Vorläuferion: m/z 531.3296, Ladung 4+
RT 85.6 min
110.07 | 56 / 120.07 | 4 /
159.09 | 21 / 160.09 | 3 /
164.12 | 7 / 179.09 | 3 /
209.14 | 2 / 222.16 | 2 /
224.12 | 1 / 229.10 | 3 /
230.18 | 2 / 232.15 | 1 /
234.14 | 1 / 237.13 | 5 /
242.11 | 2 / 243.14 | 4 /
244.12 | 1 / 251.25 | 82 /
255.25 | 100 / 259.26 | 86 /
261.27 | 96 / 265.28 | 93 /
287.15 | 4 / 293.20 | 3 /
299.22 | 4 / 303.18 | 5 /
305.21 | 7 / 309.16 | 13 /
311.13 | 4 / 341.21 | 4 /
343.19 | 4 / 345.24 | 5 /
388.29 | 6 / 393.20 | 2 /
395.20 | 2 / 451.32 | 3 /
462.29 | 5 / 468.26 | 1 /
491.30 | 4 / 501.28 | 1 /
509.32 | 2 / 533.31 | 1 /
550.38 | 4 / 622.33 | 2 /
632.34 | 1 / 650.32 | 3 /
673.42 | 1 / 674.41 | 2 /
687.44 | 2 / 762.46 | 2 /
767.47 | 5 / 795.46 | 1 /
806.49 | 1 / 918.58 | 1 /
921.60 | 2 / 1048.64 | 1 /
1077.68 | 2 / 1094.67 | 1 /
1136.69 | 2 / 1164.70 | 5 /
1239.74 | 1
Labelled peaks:
H immonium	110.07
W immonium	159.09
tag ion	305.21
y1	451.32
b2++	462.29
b1	491.30
y2	550.38
y3	687.44
b4	1077.68
b5	1164.70
Likeliest peptide: (+304.21)-WK(+304.21)PGSLASHVK(+304.21) [strong, 90%]
Modified residues: a TMTpro tag on the N-terminus, a TMTpro tag on K2 and a TMTpro tag on K11; Monoisotopic mass: 2121.2880 Da; Mass error: +0.6 ppm; Share of listed intensity explained: 16%; Backbone bonds with an ion: 7 of 10; Stretches of unproven order: P3-G4, L6-S8

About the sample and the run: The sample is from Cricetulus griseus. The study examines how S-sulfocysteine, a cysteine derivative used in feeds, is taken up and metabolized by antibody-producing CHO-K1 GS cells during a fed-batch process. Cells fed cysteine or S-sulfocysteine were sampled over culture days for metabolomics and TMT-based proteomics. These runs are high-pH fractions of one TMT-multiplexed day-10 proteome sample. The proteins were cleaved with trypsin. Which instrument? timsTOF Pro.